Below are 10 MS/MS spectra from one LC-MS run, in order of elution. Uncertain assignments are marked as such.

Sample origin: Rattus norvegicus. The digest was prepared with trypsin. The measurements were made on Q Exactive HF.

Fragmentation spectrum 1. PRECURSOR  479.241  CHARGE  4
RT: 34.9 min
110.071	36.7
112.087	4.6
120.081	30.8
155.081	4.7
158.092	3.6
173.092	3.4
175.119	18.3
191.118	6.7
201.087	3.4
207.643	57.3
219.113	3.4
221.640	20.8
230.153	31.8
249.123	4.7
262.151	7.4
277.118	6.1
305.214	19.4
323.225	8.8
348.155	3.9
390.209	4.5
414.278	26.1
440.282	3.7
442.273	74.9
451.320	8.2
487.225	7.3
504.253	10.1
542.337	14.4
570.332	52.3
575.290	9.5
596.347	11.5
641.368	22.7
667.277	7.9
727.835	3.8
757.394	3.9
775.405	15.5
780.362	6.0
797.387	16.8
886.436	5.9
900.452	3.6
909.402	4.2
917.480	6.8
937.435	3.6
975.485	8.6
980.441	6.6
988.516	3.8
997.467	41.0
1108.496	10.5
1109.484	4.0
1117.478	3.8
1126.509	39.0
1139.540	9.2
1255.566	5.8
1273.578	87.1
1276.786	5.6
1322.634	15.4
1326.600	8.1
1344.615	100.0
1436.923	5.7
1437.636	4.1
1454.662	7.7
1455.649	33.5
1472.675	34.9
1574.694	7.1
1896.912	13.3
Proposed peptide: [TMTpro]-HQAFEAELSANQSR, carrying a sodium ion in place of a proton (+21.982 Da) at an undetermined site, probability 0.90
Peak assignments: [(1344.62, "y12"), (1273.58, "y11"), (442.27, "b1"), (570.33, "b2"), (997.47, "y9"), (1126.51, "y10"), (110.07, "imm H"), (1472.68, "y13"), (1455.65, "y13-NH3"), (120.08, "imm F"), (414.28, "a1"), (641.37, "b3"), (221.64, "b1 2+"), (305.21, "cleaved tag"), (175.12, "y1"), (775.41, "y7"), (1322.63, "b9-NH3"), (542.34, "a2"), (1108.50, "y10-H2O"), (504.25, "y4"), (575.29, "y5"), (1139.54, "b7"), (1326.60, "y12-H2O"), (1454.66, "y13-H2O"), (262.15, "y2"), (487.23, "y4-NH3"), (917.48, "b5"), (191.12, "int. AF-CO"), (980.44, "y9-NH3"), (277.12, "int. FE"), (1255.57, "y11-H2O"), (249.12, "int. FE-CO"), (112.09, "imm R-NH3"), (390.21, "y3"), (909.40, "y8-NH3"), (1109.48, "y10-NH3"), (348.16, "int. AFE"), (757.39, "y7-H2O"), (988.52, "b6"), (727.84, "y13-H2O 2+"), (158.09, "y1-NH3"), (900.45, "b5-NH3"), (201.09, "int. EA"), (219.11, "int. AF"), (173.09, "int. EA-CO")]

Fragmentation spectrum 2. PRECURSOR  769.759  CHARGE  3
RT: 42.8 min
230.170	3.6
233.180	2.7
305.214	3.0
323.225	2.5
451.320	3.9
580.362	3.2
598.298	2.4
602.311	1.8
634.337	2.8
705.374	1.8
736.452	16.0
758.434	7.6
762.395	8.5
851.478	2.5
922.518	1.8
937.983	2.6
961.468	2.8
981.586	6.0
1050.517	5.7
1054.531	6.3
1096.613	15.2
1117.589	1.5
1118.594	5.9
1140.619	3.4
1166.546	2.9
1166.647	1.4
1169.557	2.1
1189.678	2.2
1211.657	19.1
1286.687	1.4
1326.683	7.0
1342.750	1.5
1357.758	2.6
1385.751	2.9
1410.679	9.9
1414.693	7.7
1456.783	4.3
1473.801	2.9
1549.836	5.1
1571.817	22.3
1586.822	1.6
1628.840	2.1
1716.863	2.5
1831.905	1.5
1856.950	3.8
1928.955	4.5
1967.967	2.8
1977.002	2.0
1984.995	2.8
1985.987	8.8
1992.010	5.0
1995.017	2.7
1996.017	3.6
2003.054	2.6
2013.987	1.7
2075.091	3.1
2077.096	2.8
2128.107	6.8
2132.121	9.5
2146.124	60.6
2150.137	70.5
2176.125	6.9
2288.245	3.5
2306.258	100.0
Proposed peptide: no peptide assigned

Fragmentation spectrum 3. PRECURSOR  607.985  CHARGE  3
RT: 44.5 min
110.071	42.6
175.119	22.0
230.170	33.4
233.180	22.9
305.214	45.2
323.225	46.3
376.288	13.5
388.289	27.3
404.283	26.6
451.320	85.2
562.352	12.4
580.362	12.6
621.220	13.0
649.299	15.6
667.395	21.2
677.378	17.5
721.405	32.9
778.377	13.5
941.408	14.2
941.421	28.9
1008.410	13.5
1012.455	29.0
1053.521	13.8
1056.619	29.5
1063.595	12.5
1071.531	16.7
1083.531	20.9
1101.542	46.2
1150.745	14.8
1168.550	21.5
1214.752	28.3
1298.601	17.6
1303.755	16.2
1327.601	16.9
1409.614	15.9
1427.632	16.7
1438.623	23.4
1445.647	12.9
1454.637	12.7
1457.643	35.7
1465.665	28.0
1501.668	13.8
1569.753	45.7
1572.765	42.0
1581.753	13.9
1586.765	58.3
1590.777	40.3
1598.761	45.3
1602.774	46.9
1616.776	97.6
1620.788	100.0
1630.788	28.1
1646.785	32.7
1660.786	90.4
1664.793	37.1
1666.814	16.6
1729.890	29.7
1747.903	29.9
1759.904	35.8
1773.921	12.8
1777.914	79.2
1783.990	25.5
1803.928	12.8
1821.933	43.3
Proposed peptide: [TMTpro]-VTSEPEAVSEK[TMTpro] + a calcium ion in place of two protons (+37.947 Da) (site open), probability 0.40
Peak assignments: [(451.32, "y1"), (1101.54, "y7"), (305.21, "cleaved tag"), (1821.93, "precursor"), (721.41, "b4"), (404.28, "b1"), (667.40, "y3"), (1083.53, "y7-H2O"), (376.29, "a1"), (580.36, "y2"), (562.35, "y2-H2O")]

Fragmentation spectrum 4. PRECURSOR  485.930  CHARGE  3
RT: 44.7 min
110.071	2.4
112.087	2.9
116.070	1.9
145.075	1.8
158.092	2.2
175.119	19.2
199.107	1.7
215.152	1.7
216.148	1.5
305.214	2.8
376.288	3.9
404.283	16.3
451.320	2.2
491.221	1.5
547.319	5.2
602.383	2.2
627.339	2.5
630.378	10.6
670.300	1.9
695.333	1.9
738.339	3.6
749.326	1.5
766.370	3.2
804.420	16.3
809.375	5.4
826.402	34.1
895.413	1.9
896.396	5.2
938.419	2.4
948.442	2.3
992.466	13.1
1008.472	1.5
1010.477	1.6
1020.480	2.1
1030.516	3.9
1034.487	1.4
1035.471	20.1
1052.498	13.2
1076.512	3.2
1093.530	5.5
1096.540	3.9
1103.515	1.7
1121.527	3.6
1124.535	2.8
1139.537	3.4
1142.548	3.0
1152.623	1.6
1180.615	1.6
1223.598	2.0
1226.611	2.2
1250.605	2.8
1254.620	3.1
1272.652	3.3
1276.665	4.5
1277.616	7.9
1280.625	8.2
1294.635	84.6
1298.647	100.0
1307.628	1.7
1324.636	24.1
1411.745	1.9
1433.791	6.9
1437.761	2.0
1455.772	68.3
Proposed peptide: [TMTpro]-VPEAGESLATR and a sodium ion in place of a proton (+21.982 Da), position not fixed by the fragments, probability 0.90
Peak assignments: [(1455.77, "precursor"), (826.40, "y8"), (1035.47, "y10-NH3"), (175.12, "y1"), (404.28, "b1"), (1052.50, "y10"), (630.38, "b3"), (809.38, "y8-NH3"), (547.32, "y5"), (376.29, "a1"), (738.34, "y7-NH3"), (112.09, "imm R-NH3"), (305.21, "cleaved tag"), (938.42, "y9-NH3"), (158.09, "y1-NH3"), (602.38, "a3"), (1180.62, "b9"), (1152.62, "a9"), (1034.49, "y10-H2O")]

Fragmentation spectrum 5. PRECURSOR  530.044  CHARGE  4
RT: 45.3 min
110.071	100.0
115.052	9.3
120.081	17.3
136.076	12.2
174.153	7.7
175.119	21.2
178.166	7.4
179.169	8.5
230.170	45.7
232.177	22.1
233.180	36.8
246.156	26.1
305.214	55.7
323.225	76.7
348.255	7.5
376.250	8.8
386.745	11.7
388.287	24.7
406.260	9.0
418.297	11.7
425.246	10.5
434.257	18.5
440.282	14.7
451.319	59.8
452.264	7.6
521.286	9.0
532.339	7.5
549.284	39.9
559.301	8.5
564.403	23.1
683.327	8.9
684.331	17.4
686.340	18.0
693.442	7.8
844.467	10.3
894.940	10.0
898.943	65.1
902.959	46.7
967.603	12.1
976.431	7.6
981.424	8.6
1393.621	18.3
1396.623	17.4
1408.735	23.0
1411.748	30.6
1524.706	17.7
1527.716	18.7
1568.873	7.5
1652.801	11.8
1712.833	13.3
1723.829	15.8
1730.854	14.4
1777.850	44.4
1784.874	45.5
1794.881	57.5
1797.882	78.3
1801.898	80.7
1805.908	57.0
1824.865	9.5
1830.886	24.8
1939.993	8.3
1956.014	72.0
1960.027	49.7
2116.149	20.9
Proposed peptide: [TMTpro]-EDK[TMTpro]YEEEIK[TMTpro] plus a sodium ion in place of a proton (+21.982 Da), site not determined, probability 0.40
Peak assignments: [(451.32, "y1"), (305.21, "cleaved tag"), (549.28, "b2"), (564.40, "y2"), (434.26, "b1"), (136.08, "imm Y"), (844.47, "y4"), (406.26, "a1"), (521.29, "a2"), (1568.87, "y7")]

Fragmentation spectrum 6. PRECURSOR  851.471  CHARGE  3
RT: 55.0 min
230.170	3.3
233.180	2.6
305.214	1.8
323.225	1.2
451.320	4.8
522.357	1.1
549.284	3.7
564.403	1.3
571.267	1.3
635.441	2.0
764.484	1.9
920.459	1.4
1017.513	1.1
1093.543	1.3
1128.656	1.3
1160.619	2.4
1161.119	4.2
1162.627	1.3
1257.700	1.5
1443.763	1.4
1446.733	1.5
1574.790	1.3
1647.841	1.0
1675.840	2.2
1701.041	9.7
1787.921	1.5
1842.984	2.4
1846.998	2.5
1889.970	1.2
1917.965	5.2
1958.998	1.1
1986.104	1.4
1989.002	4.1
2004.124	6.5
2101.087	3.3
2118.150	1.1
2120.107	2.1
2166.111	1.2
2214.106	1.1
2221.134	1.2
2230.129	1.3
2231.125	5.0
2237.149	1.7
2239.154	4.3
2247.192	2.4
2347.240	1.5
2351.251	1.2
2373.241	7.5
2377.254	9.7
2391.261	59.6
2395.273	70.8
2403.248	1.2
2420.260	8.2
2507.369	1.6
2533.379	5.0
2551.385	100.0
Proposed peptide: [TMTpro]-EDQK[TMTpro]GEEQTIEALK[TMTpro] + a sodium ion in place of a proton (+21.982 Da) (site open), probability 0.40
Peak assignments: [(2004.12, "y12"), (1917.97, "b11"), (451.32, "y1"), (1989.00, "b12"), (549.28, "b2"), (1675.84, "b9"), (635.44, "y3"), (764.48, "y4"), (305.21, "cleaved tag"), (1446.73, "b7"), (1257.70, "y8"), (1443.76, "y10"), (1986.10, "y12-H2O"), (564.40, "y2"), (1574.79, "b8"), (1889.97, "a11"), (1647.84, "a9")]

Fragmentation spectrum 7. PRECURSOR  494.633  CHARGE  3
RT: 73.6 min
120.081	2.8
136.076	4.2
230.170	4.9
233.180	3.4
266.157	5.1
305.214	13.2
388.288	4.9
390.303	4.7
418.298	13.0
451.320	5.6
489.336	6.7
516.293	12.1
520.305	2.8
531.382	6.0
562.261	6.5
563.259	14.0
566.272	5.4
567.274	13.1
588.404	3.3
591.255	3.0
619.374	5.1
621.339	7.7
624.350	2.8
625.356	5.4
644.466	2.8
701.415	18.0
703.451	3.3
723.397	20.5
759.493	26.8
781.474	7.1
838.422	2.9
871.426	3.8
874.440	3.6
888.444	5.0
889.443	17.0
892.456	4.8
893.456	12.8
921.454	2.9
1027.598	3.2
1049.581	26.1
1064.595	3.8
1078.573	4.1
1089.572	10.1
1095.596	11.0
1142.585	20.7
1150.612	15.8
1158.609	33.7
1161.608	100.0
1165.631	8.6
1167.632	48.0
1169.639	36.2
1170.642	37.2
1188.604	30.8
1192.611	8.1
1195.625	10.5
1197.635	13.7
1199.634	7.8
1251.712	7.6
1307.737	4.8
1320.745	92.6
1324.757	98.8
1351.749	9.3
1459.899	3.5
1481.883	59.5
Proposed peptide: [TMTpro]-ILDLYSK[TMTpro] and a sodium ion in place of a proton (+21.982 Da), position not fixed by the fragments, probability 0.25
Peak assignments: [(1481.88, "precursor"), (701.42, "y3"), (305.21, "cleaved tag"), (418.30, "b1"), (781.47, "b4"), (531.38, "b2"), (451.32, "y1"), (390.30, "a1"), (136.08, "imm Y"), (1064.60, "y6")]

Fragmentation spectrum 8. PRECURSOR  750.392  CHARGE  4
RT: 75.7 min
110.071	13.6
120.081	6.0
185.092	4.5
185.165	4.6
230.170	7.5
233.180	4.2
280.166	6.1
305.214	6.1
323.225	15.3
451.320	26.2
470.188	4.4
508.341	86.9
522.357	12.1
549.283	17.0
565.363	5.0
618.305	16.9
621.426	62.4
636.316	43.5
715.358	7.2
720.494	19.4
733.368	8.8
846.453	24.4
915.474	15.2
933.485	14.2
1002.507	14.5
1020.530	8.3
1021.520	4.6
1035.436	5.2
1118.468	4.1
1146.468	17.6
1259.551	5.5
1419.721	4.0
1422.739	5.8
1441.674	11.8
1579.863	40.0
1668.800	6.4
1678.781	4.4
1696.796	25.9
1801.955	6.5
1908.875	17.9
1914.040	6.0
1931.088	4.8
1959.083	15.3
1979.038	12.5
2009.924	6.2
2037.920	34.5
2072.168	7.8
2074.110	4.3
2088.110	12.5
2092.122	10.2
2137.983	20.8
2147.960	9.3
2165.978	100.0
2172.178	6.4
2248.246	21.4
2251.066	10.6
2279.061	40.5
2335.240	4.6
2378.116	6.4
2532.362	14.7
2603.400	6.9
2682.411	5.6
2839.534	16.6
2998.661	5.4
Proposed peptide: [TMTpro]-EDSPLSSPSSQPGTPDEQLVLGK[TMTpro] and a sodium ion in place of a proton (+21.982 Da), position not fixed by the fragments, probability 0.90
Organism: Rattus norvegicus
Peak assignments: [(2165.98, "b18"), (508.34, "y2"), (621.43, "y3"), (636.32, "b3"), (2279.06, "b19"), (1579.86, "y12"), (2037.92, "b17"), (451.32, "y1"), (846.45, "b5"), (2137.98, "a18"), (720.49, "y4"), (1908.88, "b16"), (549.28, "b2"), (618.31, "b3-H2O"), (915.47, "b6-H2O"), (1002.51, "b7-H2O"), (933.49, "b6"), (1979.04, "y16"), (2251.07, "a19"), (2147.96, "b18-H2O"), (733.37, "b4"), (715.36, "b4-H2O"), (2378.12, "b20"), (2009.92, "a17"), (305.21, "cleaved tag"), (185.09, "int. SP")]

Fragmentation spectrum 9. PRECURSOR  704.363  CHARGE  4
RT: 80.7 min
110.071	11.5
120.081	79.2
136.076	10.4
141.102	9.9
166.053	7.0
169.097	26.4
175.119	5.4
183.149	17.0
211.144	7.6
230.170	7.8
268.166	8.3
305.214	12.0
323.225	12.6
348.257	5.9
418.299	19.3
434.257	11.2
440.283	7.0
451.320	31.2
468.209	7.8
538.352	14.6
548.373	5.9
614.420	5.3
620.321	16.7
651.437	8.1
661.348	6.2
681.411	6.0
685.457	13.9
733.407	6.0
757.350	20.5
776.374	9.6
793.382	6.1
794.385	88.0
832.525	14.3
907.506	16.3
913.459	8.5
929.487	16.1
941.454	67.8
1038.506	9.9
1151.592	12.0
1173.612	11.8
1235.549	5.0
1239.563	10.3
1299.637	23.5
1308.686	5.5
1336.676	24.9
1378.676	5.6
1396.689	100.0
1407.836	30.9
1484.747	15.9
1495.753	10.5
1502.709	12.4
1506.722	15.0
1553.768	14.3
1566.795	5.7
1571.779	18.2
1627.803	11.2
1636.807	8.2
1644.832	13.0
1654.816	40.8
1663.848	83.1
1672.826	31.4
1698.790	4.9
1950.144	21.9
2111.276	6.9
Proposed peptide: [TMTpro]-ESGTDFPIPAVPPGTDPETEK[TMTpro], carrying a sodium ion in place of a proton (+21.982 Da) at an undetermined site, probability 0.90
Peak assignments: [(1396.69, "y10"), (794.39, "b5"), (1663.85, "y13"), (120.08, "imm F"), (941.45, "b6"), (451.32, "y1"), (169.10, "int. PA"), (1299.64, "y9"), (183.15, "int. PI-CO"), (907.51, "y5"), (305.21, "cleaved tag"), (1151.59, "b8"), (434.26, "b1"), (1495.75, "y11"), (1038.51, "b7"), (141.10, "int. PA-CO"), (776.37, "b5-H2O"), (913.46, "a6"), (268.17, "int. PAV"), (211.14, "int. PI"), (661.35, "b4-H2O"), (681.41, "y3"), (1566.80, "y12"), (1378.68, "y10-H2O")]

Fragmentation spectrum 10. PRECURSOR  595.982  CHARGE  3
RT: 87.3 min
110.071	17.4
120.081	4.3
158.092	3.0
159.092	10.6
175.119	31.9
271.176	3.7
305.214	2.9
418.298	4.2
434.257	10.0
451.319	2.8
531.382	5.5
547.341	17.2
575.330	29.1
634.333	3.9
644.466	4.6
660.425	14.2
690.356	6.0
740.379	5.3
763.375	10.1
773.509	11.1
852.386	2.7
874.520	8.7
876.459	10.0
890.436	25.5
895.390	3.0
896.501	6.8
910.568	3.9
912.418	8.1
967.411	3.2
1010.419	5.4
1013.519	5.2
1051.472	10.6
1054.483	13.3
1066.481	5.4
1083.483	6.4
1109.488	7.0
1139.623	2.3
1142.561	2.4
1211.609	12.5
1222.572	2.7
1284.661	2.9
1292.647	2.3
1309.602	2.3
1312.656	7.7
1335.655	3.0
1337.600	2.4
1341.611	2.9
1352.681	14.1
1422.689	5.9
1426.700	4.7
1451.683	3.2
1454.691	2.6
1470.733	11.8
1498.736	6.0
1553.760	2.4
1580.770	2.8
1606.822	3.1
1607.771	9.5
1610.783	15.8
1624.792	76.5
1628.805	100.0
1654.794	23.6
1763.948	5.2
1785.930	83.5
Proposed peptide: [TMTpro]-ELIVDAEDTWIR, carrying a sodium ion in place of a proton (+21.982 Da) at an undetermined site, probability 0.90
Organism: Rattus norvegicus
Peak assignments: [(1785.93, "precursor"), (175.12, "y1"), (575.33, "y4"), (890.44, "y7"), (547.34, "b2"), (660.43, "b3"), (1352.68, "y11"), (1211.61, "b8"), (1470.73, "a10"), (159.09, "imm W"), (434.26, "b1"), (1312.66, "b9"), (1109.49, "y9-NH3"), (896.50, "b5"), (1498.74, "b10"), (690.36, "y5"), (1010.42, "y8-NH3"), (271.18, "y2-NH3"), (158.09, "y1-NH3"), (1335.66, "y11-NH3"), (305.21, "cleaved tag"), (1284.66, "a9"), (1222.57, "y10-NH3")]